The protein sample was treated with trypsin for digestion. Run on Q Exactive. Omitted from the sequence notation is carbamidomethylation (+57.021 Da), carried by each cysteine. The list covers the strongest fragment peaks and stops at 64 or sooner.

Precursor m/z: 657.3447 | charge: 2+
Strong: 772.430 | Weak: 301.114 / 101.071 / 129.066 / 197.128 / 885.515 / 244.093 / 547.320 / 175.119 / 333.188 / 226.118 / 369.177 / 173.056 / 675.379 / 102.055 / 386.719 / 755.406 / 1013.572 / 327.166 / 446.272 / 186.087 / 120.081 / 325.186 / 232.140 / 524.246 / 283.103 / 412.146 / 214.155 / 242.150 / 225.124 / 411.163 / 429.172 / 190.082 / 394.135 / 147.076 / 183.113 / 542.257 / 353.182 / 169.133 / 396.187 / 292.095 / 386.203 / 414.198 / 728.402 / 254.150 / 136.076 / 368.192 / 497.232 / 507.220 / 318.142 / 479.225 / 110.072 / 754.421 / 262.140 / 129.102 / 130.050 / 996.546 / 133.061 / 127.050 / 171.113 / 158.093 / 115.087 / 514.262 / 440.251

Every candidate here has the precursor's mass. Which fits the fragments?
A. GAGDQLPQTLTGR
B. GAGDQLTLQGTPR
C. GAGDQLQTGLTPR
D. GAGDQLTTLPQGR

Selected: A, GAGDQLPQTLTGR. Number of matched b and y ions: 15 for A, 10 for B, 10 for C and 11 for D.

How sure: secure, 99%
Assigned peaks:
101.071  a_2
129.066  b_2
158.093  a_3
173.056  internal GD
175.119  y_1
186.087  b_3
214.155  internal QL-CO
226.118  internal PQ
232.140  y_2
242.150  internal QL
244.093  internal DQ
283.103  b_4-H2O
301.114  b_4
327.166  internal PQT
333.188  y_3
386.719  y_7++
411.163  b_5-H2O
412.146  b_5-NH3
414.198  internal GDQL
429.172  b_5
440.251  internal LPQT
446.272  y_4
514.262  a_6
524.246  b_6-H2O
542.257  b_6
547.320  y_5
675.379  y_6
754.421  y_7-H2O
755.406  y_7-NH3
772.430  y_7
885.515  y_8
996.546  y_9-NH3
1013.572  y_9